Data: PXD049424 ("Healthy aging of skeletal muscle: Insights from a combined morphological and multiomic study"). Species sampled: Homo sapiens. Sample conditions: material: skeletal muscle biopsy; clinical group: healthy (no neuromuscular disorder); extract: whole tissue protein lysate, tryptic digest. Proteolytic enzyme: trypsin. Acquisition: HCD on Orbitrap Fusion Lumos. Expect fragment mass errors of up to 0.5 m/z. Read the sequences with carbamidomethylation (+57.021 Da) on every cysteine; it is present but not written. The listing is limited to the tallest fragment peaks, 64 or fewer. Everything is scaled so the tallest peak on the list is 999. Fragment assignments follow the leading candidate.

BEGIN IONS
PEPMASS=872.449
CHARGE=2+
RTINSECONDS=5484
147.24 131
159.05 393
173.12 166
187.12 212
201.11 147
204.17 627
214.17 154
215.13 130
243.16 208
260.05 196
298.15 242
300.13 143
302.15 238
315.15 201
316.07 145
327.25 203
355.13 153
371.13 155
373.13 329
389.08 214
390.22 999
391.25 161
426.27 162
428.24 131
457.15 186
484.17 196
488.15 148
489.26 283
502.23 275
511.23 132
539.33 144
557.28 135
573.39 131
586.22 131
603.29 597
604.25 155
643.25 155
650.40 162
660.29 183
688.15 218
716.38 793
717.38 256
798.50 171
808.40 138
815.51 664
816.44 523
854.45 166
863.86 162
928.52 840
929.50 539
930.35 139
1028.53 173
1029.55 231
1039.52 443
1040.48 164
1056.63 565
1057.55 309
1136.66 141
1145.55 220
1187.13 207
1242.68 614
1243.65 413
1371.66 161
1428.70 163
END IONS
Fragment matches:
m/z 390.22: y3
m/z 928.52: y8
m/z 716.38: y6
m/z 815.51: y7
m/z 204.17: y2
m/z 1242.68: y10
m/z 603.29: y5
m/z 1056.63: y9
m/z 1243.65: y10 13C
m/z 159.05: Imm-W
m/z 373.13: b4
m/z 1057.55: y9 13C
m/z 489.26: y4
m/z 502.23: b5
m/z 717.38: y6 13C
m/z 298.15: b3-H2O
m/z 688.15: b6
m/z 187.12: y2-NH3
m/z 484.17: b5-H2O
m/z 660.29: a6
m/z 1028.53: b9
m/z 173.12: a2
m/z 1428.70: y12
m/z 391.25: y3 13C
m/z 1371.66: y11
m/z 604.25: y5 13C
m/z 355.13: b4-H2O
m/z 201.11: b2
m/z 586.22: y5-NH3
m/z 147.24: y1
Ranking:
* LSDGEWQLVLNVWGK: 90%
PTMs: none | Theoretical neutral mass: 1742.8992 Da | Matched intensity: 61% | Bond coverage: 13 of 14 | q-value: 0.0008 | Source protein: Myoglobin (MB, P02144) | Taxon: Homo sapiens